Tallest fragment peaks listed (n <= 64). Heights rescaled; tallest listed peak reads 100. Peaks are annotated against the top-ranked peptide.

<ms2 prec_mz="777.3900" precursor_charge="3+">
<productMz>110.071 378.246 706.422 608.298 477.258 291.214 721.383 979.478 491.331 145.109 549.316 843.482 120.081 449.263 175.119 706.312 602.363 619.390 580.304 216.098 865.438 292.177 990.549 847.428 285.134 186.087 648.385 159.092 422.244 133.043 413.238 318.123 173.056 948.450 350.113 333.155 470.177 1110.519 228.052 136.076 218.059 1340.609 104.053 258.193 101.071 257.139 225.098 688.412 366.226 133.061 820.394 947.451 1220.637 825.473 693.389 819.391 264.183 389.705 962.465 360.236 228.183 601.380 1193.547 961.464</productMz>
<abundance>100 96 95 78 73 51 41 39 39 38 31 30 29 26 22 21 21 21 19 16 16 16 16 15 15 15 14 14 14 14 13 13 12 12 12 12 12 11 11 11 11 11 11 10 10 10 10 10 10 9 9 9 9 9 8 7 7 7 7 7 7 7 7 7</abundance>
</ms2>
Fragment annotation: y1 291.214; y2 378.246; y3 491.331; y4 619.390; y5 706.422; y6 843.482; y6++ 422.244; y7 990.549; y9 1220.637; b1 292.177; b3 477.258; b4 608.298; b5 721.383; b7 865.438; b8 979.478; b9 1110.519; b11 1340.609; y2-H2O 360.236; y4-H2O 601.380; y4-NH3 602.363; y5-H2O 688.412; y6-H2O 825.473; y6-H2O++ 413.238; b7-H2O 847.428; b8-H2O 961.464; b10-H2O 1193.547; a1 264.183; a3 449.263; a4 580.304; a5 693.389; internal GQ 186.087; internal SQ 216.098; internal HS 225.098; internal FH-CO 257.139; internal FH 285.134; Imm-Q 101.071; Imm-M 104.053; Imm-H 110.071; Imm-F 120.081; whole tag 145.109; b8-H2O M+1 962.465
Rank 1: (+144.10)-FGQMLGSNMTEFHSQISK(+144.10)
ID confidence: 0.99
Elemental formula: C96[13C]6H160N26[15N]2O30S2
Monoisotopic mass: 2329.1439 Da
Error: +1.8 ppm
Matched intensity: 79%
Protein match: Cytoplasmic dynein 1 heavy chain 1 (Dync1h1, Q9JHU4)
Organism: Mus musculus
Order not shown by the fragments: G2-Q3, G6-S7, T10-E11

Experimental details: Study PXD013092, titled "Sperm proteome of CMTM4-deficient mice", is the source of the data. Sample: Mus musculus. Sample conditions: material: sperm; itraq mix: Cmtm4 knockout and wild type. The proteins were cleaved with trypsin. MS used: Q Exactive.